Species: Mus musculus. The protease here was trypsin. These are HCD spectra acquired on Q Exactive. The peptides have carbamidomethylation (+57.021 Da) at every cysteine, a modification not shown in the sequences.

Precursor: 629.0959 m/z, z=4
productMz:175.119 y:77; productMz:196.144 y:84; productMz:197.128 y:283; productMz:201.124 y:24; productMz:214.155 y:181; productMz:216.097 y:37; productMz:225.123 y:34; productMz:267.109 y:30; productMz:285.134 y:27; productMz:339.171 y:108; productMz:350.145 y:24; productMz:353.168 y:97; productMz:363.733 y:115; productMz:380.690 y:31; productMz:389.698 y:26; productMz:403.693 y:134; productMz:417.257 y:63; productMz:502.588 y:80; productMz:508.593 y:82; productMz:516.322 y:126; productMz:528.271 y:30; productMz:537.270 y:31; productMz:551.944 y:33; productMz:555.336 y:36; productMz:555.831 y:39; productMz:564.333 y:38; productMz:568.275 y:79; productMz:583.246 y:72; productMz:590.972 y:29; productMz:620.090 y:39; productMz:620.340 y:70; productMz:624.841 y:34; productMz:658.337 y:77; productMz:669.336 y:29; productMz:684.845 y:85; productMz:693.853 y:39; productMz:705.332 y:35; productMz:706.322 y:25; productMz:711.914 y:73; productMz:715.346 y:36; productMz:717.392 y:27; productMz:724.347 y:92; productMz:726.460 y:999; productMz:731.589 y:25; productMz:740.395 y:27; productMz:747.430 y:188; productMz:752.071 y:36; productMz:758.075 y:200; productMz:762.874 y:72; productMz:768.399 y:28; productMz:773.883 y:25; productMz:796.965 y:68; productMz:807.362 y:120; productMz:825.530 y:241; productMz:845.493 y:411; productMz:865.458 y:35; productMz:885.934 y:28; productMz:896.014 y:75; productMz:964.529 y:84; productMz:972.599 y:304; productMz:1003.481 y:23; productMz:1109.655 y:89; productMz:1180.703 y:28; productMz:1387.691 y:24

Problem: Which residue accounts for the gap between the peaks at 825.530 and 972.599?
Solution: A gap of 147.069 fits phenylalanine (F), residue mass 147.068.

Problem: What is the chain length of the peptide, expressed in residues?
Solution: 21 residues long.

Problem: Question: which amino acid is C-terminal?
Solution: The residue is arginine (R).

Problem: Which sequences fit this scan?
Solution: QISQEHTPVALEAHFVPLVK[GG]R
Confidence in the match: high

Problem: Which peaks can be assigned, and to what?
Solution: 175.119 y1 | 197.128 int(PV) | 201.124 int(IS) | 214.155 a2 | 216.097 int(SQ) | 225.123 b2-NH3 | 267.109 int(EH) | 285.134 int(HF) | 353.168 b6-H2O²⁺ | 363.733 y5²⁺ | 403.693 b7-H2O²⁺ | 417.257 y2 | 516.322 y3 | 537.270 b10-H2O²⁺ | 555.336 y8²⁺ | 568.275 b5-H2O | 624.841 p-NH3⁴⁺ | 658.337 b12-H2O²⁺ | 693.853 b13-H2O²⁺ | 705.332 b6-H2O | 706.322 b6-NH3 | 711.914 y11²⁺ | 726.460 y5 | 747.430 y12²⁺ | 758.075 y19³⁺ | 762.874 b14-NH3²⁺ | 796.965 y13²⁺ | 807.362 b7-NH3 | 825.530 y6 | 845.493 y14²⁺ | 885.934 b16-NH3²⁺ | 896.014 y15²⁺ | 972.599 y7 | 1003.481 b9-NH3 | 1109.655 y8 | 1180.703 y9 | 1387.691 b13-NH3

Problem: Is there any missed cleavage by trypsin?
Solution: None present.

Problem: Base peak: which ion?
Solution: m/z: 726.460 | Ion: y5 | Description: the last 5 residues (PLVKR), charge 1+